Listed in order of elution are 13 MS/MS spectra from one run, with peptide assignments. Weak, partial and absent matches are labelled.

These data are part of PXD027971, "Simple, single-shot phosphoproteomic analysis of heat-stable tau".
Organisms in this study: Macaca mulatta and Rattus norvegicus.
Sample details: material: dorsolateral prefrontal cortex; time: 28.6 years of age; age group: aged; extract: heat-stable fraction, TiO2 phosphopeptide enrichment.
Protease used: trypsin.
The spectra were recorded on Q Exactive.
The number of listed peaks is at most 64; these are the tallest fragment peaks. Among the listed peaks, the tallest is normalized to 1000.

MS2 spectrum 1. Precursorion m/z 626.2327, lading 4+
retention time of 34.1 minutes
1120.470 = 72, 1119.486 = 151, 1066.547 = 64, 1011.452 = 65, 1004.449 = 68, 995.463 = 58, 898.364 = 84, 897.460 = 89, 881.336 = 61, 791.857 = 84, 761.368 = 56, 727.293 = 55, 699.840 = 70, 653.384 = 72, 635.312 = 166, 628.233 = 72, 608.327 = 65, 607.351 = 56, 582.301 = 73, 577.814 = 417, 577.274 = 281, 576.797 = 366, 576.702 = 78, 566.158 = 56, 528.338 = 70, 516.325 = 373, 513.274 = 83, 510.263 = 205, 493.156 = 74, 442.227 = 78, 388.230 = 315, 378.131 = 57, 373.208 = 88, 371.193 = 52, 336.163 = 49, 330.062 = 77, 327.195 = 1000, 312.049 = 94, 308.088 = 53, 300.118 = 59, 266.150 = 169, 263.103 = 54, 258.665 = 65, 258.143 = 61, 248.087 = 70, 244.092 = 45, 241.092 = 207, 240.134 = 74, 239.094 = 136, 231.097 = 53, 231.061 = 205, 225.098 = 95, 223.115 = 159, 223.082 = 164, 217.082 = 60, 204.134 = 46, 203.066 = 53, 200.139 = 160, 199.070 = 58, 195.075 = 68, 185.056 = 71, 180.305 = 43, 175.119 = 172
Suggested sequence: DDSHS(+79.97)AEDS(+79.97)EDEKEDHKNVR
Probability correct: 55%
Could also be: DDS(+79.97)HSAEDS(+79.97)EDEKEDHKNVR [35%]; DDS(+79.97)HS(+79.97)AEDSEDEKEDHKNVR [10%]
Localization is not certain.
Observed mass: 2500.902 Da
Marked peaks (first sequence):
ion	m/z
y1	175.12
y3	388.23
y4	516.33
y4^2+	258.67
y5	653.38
y5^2+	327.20
y7	897.46
y8^2+	513.27
y10^2+	635.31
y11^2+	699.84
b2	231.06
y13-H3PO4^2+	791.86
a2	203.07

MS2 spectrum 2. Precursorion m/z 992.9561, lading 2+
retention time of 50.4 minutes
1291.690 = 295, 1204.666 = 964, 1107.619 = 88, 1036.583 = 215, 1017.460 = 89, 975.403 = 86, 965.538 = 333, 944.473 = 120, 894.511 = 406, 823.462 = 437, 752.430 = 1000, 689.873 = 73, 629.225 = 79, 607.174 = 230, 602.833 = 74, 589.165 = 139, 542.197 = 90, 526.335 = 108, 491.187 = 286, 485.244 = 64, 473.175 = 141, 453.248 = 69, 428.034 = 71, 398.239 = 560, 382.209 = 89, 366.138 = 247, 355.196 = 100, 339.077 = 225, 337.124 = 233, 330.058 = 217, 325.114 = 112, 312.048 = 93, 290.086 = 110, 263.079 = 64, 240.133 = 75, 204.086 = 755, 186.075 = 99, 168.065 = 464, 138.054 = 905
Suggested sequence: (-17.03)-QSS(+79.97)GPSSSPAAAAAPEKPGPK
Probability correct: 35%
Could also be: (-17.03)-QS(+79.97)SGPSSSPAAAAAPEKPGPK [35%]; (-17.03)-QSSGPS(+79.97)SSPAAAAAPEKPGPK [25%]
Localization is not certain.
Observed mass: 1983.898 Da
Marked peaks (first sequence):
ion	m/z
y4	398.24
y5	526.34
y7	752.43
y8	823.46
y9	894.51
y10	965.54
y11	1036.58
y12	1107.62
y13	1204.67
y13^2+	602.83
y14	1291.69
y15^2+	689.87
b6	607.17
b4-H3PO4	325.11
b6-H2O	589.17
internal PAA	240.13
internal PEK	355.20
internal PAAAA	382.21
internal PAAAAA	453.25

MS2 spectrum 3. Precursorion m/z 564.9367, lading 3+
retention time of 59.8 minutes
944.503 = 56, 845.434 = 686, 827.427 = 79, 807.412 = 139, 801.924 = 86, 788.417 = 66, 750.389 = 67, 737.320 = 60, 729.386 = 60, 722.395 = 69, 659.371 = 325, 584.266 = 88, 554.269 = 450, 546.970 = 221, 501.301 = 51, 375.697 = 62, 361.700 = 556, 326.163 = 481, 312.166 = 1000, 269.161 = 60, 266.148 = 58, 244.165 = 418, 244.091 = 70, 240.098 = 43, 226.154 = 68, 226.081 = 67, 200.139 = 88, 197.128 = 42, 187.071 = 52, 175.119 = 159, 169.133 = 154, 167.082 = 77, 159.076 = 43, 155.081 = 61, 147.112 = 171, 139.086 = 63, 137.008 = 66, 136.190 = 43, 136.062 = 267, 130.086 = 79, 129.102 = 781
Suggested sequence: SRSPGS(+79.97)PVGEGTGSLPK
Probability correct: 60%
Could also be: SRS(+79.97)PGSPVGEGTGSLPK [25%]; S(+79.97)RSPGSPVGEGTGSLPK [15%]
Localization is not certain.
Observed mass: 1691.788 Da
Marked peaks (first sequence):
ion	m/z
y1	147.11
y2	244.17
y5	501.30
y7	659.37
y8	788.42
y9	845.43
y10	944.50
y1-H2O	129.10
y1-NH3	130.09
y2-H2O	226.15
y9-H2O	827.43
b6-H3PO4	554.27
b7-H3PO4^2+	326.16
b8-H3PO4	750.39
b8-H3PO4^2+	375.70
b9-H3PO4	807.41
internal PG	155.08
internal GT	159.08
internal PV-CO	169.13
internal GE	187.07
internal PV	197.13
internal GEG-H2O	226.08
internal GEG	244.09

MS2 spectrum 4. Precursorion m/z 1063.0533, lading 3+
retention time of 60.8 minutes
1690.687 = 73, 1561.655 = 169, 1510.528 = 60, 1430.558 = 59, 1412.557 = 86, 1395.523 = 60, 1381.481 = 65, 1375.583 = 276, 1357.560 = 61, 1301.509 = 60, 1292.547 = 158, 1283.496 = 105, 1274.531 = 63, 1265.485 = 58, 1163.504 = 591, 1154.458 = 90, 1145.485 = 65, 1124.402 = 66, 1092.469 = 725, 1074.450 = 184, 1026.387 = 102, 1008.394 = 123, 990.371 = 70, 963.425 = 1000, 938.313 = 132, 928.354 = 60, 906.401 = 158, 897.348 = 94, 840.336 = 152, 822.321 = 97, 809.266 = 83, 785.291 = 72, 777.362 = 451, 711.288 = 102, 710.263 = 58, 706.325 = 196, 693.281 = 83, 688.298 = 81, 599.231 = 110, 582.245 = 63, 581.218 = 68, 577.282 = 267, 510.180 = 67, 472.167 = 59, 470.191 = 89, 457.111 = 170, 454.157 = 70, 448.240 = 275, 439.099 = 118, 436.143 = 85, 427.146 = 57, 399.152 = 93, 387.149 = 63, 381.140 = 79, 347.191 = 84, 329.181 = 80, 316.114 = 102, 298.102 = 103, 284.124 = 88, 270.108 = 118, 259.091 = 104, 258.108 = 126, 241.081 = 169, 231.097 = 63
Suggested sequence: EGSS(+79.97)EKEEGEQEEGET(+79.97)EAEGEAEETEAK
Probability correct: 55%
Could also be: EGS(+79.97)SEKEEGEQEEGET(+79.97)EAEGEAEETEAK [45%]
Localization is not certain.
Observed mass: 3186.138 Da
Marked peaks (first sequence):
ion	m/z
y3	347.19
y4	448.24
y5	577.28
y6	706.33
y7	777.36
y8	906.40
y9	963.43
y10	1092.47
y11	1163.50
y12	1292.55
y3-H2O	329.18
y10-H2O	1074.45
y11-H2O	1145.49
y12-H2O	1274.53
y13-H3PO4	1375.58
y13-H3PO4^2+	688.30
y15-H3PO4	1561.66
y16-H3PO4	1690.69
b5-H3PO4	472.17
b7-H2O	809.27
b8-H2O	938.31
b12-H3PO4	1301.51
b12-H2O	1381.48
b13-H3PO4	1430.56
b13-H2O	1510.53
internal ET	231.10
internal EE-H2O	241.08
internal EQ	258.11
internal EE	259.09
internal EEG-H2O	298.10
internal EEG	316.11
internal EQE	387.15

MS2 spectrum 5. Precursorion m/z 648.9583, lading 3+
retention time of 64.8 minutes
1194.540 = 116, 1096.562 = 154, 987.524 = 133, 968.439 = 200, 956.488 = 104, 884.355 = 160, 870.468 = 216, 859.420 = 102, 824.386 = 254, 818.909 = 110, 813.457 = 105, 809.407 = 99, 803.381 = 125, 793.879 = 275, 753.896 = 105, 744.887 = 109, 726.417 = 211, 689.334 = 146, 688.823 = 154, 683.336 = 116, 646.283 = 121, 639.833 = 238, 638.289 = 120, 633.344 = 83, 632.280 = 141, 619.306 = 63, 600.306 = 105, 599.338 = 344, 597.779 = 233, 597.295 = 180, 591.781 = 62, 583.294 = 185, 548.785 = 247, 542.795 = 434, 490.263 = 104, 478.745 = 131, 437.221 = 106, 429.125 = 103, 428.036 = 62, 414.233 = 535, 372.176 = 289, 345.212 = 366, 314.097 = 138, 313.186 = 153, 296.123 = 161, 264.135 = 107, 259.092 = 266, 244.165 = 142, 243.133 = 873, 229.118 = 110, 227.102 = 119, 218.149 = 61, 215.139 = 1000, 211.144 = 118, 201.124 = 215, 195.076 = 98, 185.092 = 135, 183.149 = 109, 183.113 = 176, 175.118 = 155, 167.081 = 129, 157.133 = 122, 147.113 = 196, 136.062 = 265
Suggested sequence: IEEVLS(+79.97)PEGSPSKS(+79.97)PTK
Probability correct: 95%
Could also be: none found
Mods: phosphorylation on S6 and phosphorylation on S14
Bonds covered: 7 of 16
Observed mass: 1943.853 Da
Marked peaks:
ion	m/z
y1	147.11
y3	345.21
y7	824.39
y9	968.44
y11	1194.54
y11^2+	597.78
b2	243.13
b3	372.18
y4-H3PO4	414.23
y7-H3PO4	726.42
y9-H3PO4	870.47
y11-H3PO4	1096.56
y11-H3PO4^2+	548.79
y12-H3PO4^2+	632.28
y13-H3PO4^2+	688.82
a2	215.14
internal SP-H2O	167.08
internal SP	185.09
internal EV-CO	201.12
internal PE	227.10
internal EV	229.12
internal EE	259.09
internal PSK	313.19

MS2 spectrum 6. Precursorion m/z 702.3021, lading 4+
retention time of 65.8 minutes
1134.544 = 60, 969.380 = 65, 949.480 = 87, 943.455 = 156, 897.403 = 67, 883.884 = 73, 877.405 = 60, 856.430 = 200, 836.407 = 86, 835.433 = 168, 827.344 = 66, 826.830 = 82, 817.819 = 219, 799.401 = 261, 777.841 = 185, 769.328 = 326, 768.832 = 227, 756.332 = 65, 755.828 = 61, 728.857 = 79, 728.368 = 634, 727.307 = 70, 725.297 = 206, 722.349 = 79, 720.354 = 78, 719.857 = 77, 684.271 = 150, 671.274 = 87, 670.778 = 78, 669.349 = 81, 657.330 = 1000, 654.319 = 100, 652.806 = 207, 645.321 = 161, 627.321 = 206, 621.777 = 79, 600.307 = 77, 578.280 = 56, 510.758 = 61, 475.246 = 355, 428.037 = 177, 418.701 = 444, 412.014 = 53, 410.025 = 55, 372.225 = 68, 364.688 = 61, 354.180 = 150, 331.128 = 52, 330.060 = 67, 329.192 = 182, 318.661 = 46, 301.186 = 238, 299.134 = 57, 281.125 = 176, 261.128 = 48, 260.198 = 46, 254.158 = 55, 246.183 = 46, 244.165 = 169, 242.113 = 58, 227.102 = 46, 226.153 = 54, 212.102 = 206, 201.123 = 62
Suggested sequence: S(+79.97)RS(+79.97)HTSEGAHLDITPNSGAAGNNAGPK
Probability correct: 25%
Could also be: S(+79.97)RSHTS(+79.97)EGAHLDITPNSGAAGNNAGPK [20%]; SRS(+79.97)HTS(+79.97)EGAHLDITPNSGAAGNNAGPK [10%]; S(+79.97)RSHT(+79.97)SEGAHLDITPNSGAAGNNAGPK [10%]; something unlisted [35%]
Localization is not certain.
Observed mass: 2805.179 Da
Marked peaks (first sequence):
ion	m/z
y2	244.17
y3	301.19
y4	372.23
y6	600.31
y7	657.33
y8	728.37
y8^2+	364.69
y9	799.40
y10	856.43
y11	943.46
b14^2+	826.83
y2-H2O	226.15
b12-H3PO4^2+	670.78
b13-H3PO4^2+	727.31
b14-H3PO4^2+	777.84
b14-H2O^2+	817.82
internal PNS-H2O	281.13
internal PNS	299.13
b12-H3PO4^2+ isotope	671.27

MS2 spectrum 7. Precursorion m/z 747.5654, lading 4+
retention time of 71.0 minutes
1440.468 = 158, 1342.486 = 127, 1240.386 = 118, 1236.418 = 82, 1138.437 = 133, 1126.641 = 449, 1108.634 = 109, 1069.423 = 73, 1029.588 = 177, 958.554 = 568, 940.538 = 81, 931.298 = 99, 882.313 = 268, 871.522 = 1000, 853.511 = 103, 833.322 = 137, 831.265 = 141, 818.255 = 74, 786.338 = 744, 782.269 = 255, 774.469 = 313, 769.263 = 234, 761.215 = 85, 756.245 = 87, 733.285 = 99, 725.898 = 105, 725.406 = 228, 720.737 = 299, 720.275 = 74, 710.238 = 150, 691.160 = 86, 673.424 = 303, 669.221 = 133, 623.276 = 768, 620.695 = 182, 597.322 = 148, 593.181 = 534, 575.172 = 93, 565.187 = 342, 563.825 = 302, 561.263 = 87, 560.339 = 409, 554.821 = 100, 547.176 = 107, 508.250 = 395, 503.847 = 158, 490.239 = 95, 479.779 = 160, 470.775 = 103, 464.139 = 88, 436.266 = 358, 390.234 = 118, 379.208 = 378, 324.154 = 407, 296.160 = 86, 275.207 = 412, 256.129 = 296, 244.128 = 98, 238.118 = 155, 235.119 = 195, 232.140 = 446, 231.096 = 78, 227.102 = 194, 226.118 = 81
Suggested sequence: AEPHS(+79.97)EDDSHDAS(+79.97)PPEPASPTIGLDKK
Probability correct: 50%
Could also be: AEPHSEDDS(+79.97)HDAS(+79.97)PPEPASPTIGLDKK [25%]; AEPHS(+79.97)EDDS(+79.97)HDASPPEPASPTIGLDKK [15%]
Localization is not certain.
Observed mass: 2986.232 Da
Marked peaks (first sequence):
ion	m/z
y2	275.21
y3	390.23
y5	560.34
y6	673.42
y7	774.47
y8	871.52
y8^2+	436.27
y9	958.55
y9^2+	479.78
y10	1029.59
y11	1126.64
y11^2+	563.83
y14^2+	725.41
b14^2+	818.26
b16^2+	931.30
y8-H2O	853.51
y9-H2O	940.54
y9-H2O^2+	470.78
y11-H2O	1108.63
y11-H2O^2+	554.82
b13-H3PO4	1440.47
b13-H3PO4^2+	720.74
b14-H3PO4^2+	769.26
b16-H3PO4^2+	882.31
internal EP	227.10
internal PH	235.12
internal PAS-H2O	238.12
internal DK	244.13
internal PAS	256.13
internal PPE	324.15
internal PTIGLD	597.32
internal PHS(+79.97)EDD	761.22

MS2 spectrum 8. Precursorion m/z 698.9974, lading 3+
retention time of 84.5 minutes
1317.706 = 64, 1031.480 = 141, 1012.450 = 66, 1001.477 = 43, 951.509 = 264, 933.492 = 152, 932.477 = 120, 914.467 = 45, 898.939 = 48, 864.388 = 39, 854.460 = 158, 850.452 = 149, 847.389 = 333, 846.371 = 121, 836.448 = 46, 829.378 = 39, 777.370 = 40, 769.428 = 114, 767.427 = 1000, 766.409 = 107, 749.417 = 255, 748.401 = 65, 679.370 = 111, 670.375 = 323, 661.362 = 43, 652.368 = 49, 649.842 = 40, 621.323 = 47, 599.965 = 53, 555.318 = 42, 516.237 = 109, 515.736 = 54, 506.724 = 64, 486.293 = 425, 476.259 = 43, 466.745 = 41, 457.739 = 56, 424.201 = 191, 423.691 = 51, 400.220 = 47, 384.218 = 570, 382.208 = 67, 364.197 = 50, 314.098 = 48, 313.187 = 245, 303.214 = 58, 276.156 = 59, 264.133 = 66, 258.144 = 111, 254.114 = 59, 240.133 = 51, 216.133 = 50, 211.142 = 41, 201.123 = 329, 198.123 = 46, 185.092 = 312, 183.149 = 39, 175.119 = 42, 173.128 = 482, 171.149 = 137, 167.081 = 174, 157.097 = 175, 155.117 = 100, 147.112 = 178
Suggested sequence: LSPSKS(+79.97)PSLS(+79.97)PSPPSPLEK
Probability correct: 65%
Could also be: LSPS(+79.97)KSPSLS(+79.97)PSPPSPLEK [15%]; LSPSKS(+79.97)PS(+79.97)LSPSPPSPLEK [10%]
Localization is not certain.
Observed mass: 2093.970 Da
Marked peaks (first sequence):
ion	m/z
y1	147.11
y2	276.16
y4	486.29
y6	670.38
y7	767.43
y7^2+	384.22
y8	854.46
y9	951.51
y9^2+	476.26
b2	201.12
b8	864.39
y2-H2O	258.14
y5-H2O	555.32
y6-H2O	652.37
y7-H2O	749.42
y8-H2O	836.45
y9-H2O	933.49
y13-H3PO4	1317.71
y17-H3PO4^2+	898.94
b7-H3PO4	679.37
b8-H3PO4	766.41
b8-H2O	846.37
b8-H2O^2+	423.69
a2	173.13
internal SP-CO	157.10
internal SP-H2O	167.08
internal PL-CO	183.15
internal SP	185.09
internal SK-H2O	198.12
internal PL	211.14
internal SK	216.13
internal PSK	313.19
internal SPSK	400.22
internal PPSPLE	621.32

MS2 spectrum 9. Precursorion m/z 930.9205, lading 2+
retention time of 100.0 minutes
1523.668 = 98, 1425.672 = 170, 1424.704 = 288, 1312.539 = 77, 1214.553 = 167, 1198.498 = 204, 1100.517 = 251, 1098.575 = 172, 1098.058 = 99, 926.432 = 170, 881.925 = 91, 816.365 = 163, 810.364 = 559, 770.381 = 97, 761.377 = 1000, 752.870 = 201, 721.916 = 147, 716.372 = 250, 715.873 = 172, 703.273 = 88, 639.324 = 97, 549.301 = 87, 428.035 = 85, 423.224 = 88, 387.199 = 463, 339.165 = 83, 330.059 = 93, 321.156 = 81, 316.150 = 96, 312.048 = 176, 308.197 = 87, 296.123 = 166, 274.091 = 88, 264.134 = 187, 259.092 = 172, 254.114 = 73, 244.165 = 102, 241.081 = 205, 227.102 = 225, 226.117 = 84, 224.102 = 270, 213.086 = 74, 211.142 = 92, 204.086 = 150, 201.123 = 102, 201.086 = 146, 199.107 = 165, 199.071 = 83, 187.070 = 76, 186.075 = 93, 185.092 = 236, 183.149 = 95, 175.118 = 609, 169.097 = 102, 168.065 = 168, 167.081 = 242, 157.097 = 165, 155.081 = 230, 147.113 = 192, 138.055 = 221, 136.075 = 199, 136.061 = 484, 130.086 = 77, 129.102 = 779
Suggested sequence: GPSPPLNGNILSC(+57.02)S(+79.97)PDR
Probability correct: 60%
Could also be: GPSPPLNGNILS(+79.97)C(+57.02)SPDR [40%]
Localization is not certain.
Observed mass: 1859.826 Da
Marked peaks (first sequence):
ion	m/z
y1	175.12
y3	387.20
y10	1198.50
y11	1312.54
y14^2+	810.36
b2	155.08
b4	339.17
b6	549.30
y7-H3PO4	816.37
y10-H3PO4	1100.52
y11-H3PO4	1214.55
y13-H3PO4	1424.70
y14-H3PO4^2+	761.38
b3-H2O	224.10
b4-H2O	321.16
parent-H3PO4^2+	881.93
internal PPL	308.20

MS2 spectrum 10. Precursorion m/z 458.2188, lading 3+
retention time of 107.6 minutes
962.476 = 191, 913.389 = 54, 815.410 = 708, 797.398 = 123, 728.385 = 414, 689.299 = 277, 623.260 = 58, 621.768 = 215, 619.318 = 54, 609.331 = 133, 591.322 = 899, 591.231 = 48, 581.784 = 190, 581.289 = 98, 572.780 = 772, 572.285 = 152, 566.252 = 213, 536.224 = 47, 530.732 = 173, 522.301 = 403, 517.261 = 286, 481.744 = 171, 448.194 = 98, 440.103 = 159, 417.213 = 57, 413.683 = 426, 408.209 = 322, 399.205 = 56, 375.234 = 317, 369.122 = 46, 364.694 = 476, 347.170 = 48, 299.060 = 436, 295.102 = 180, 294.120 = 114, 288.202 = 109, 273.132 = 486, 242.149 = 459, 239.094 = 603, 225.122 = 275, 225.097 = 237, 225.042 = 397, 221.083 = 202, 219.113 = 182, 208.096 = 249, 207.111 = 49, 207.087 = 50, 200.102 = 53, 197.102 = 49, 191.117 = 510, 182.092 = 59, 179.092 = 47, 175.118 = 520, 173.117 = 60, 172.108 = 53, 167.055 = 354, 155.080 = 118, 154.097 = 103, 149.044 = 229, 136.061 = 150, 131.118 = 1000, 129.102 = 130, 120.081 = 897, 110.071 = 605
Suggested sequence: LQAFSHS(+79.97)FSIR
Probability correct: 99%
Could also be: none found
Mods: phosphorylation on S7
Bonds covered: 9 of 10
Observed mass: 1371.635 Da
Marked peaks:
ion	m/z
y1	175.12
y2	288.20
y3	375.23
y4	522.30
y5	689.30
y6^2+	413.68
y7	913.39
y8^2+	530.73
y9^2+	566.25
b2	242.15
y5-H3PO4	591.32
y6-H3PO4	728.39
y6-H3PO4^2+	364.69
y7-H3PO4	815.41
y7-H3PO4^2+	408.21
y7-H2O^2+	448.19
y8-H3PO4	962.48
y8-H3PO4^2+	481.74
y9-H3PO4^2+	517.26
y10-H3PO4^2+	581.29
y10-NH3^2+	621.77
b2-NH3	225.12
internal QA-CO	172.11
internal AF-CO	191.12
internal SH-CO	197.10
internal QA	200.10
internal SH-H2O	207.09
internal AF	219.11
internal SH	225.10
internal QAF	347.17
imm(H)	110.07
imm(F)	120.08

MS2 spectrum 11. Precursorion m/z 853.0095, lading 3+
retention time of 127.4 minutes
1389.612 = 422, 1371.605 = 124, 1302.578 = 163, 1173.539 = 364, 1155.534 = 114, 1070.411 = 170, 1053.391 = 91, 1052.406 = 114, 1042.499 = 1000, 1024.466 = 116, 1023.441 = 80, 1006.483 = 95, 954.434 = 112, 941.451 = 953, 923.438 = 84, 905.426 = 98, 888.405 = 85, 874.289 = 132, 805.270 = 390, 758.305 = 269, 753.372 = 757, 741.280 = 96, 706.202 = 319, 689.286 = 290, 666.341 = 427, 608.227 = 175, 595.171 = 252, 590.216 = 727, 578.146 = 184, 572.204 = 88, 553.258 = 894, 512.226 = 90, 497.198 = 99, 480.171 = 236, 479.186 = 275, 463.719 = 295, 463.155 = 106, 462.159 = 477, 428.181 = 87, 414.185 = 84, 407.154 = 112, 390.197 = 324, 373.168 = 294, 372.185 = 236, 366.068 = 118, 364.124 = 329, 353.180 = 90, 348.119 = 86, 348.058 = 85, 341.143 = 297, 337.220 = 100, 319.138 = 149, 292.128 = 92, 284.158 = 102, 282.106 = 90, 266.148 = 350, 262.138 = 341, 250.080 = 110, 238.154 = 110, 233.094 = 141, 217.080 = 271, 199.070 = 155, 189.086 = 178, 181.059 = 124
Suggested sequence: (-17.03)-QSS(+79.97)PDQVS(+79.97)PVSEMTSTSLYQDK
Probability correct: 95%
Could also be: none found
Mods: cyclisation to pyroglutamate on the N-terminus, phosphorylation on S3 and phosphorylation on S8
Bonds covered: 15 of 21
Observed mass: 2556.007 Da
Marked peaks:
ion	m/z
y2	262.14
y3	390.20
y4	553.26
y5	666.34
y6	753.37
y8	941.45
y9	1042.50
y10	1173.54
y11	1302.58
y12	1389.61
b2	199.07
b3	366.07
b5	578.15
b6	706.20
b7	805.27
y3-H2O	372.19
y3-NH3	373.17
y8-H2O	923.44
y10-H2O	1155.53
y12-H2O	1371.61
b2-H2O	181.06
b3-H2O	348.06
b5-H3PO4	480.17
b6-H3PO4	608.23
b8-H3PO4	874.29
b10-H3PO4	1070.41
internal TS	189.09
internal SE	217.08
internal MT	233.09
internal PVS-H2O	266.15
internal PVS	284.16
internal YQ	292.13
internal PDQ	341.14
internal SEM	348.12
internal VS(+79.97)P	364.12
internal YQD	407.15

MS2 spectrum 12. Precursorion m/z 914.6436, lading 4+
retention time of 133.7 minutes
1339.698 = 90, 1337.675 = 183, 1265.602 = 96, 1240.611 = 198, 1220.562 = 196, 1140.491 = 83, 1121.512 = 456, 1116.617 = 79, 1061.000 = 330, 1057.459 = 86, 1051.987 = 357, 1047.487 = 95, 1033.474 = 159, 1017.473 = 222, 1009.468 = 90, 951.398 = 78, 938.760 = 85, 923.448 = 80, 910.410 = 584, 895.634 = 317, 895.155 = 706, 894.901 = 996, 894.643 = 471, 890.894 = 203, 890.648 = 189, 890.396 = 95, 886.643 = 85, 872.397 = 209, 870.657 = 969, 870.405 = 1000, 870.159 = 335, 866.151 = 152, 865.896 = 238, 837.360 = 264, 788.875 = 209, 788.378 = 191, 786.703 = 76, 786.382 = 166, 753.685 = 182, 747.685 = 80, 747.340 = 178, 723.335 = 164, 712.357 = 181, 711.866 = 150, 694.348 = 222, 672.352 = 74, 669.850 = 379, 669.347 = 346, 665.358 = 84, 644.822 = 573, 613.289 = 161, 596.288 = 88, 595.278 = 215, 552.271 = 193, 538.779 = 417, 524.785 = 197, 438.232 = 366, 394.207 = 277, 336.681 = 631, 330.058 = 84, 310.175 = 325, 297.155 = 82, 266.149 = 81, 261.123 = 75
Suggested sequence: FRRPDIQYPDATDEDITS(+79.97)HVES(+79.97)EELNGAYK
Probability correct: 75%
Could also be: FRRPDIQYPDATDEDIT(+79.97)SHVES(+79.97)EELNGAYK [15%]
Localization is not certain.
Observed mass: 3654.545 Da
Marked peaks (first sequence):
ion	m/z
y2	310.18
y4	438.23
y5	552.27
y6	665.36
y8	923.45
b5	672.35
b5^2+	336.68
b8^2+	538.78
b10^2+	644.82
b13^2+	788.38
b15^2+	910.41
b17^2+	1017.47
y10-H3PO4	1121.51
y11-H3PO4	1220.56
b18-H3PO4^2+	1051.99
b13^2+ isotope	788.88

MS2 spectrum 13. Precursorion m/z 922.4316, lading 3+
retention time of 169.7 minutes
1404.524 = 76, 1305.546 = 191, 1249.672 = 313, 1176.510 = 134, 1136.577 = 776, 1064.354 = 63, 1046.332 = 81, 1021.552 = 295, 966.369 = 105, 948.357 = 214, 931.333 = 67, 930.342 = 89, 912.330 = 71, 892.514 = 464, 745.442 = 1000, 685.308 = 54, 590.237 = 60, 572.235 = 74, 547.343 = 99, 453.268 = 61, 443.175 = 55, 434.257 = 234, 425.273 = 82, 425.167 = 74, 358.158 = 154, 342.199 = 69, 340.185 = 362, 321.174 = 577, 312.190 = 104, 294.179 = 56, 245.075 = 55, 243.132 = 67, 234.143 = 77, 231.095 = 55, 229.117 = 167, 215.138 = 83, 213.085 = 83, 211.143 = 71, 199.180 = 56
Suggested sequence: ETETFSDSS(+79.97)PIEIIDEFPTLISSK
Probability correct: 55%
Could also be: ETETFSDS(+79.97)SPIEIIDEFPTLISSK [15%]; ETETFS(+79.97)DSSPIEIIDEFPTLISSK [15%]; ETET(+79.97)FSDSSPIEIIDEFPTLISSK [10%]
Localization is not certain.
Observed mass: 2764.273 Da
Marked peaks (first sequence):
ion	m/z
y2	234.14
y3	321.17
y4	434.26
y5	547.34
y7	745.44
y8	892.51
y9	1021.55
y10	1136.58
y11	1249.67
b2	231.10
b9	1064.35
b2-H2O	213.09
b4-H2O	443.18
b5-H2O	590.24
b9-H3PO4	966.37
b9-H2O	1046.33
b11-H3PO4	1176.51
b12-H3PO4	1305.55
internal PI	211.14
internal TL	215.14
internal ID	229.12
internal IE	243.13
internal DE	245.08
internal PTL-H2O	294.18
internal PTL	312.19
internal PIE	340.19
internal IID	342.20
internal IDE	358.16
internal PTLI	425.27
internal PIEI	453.27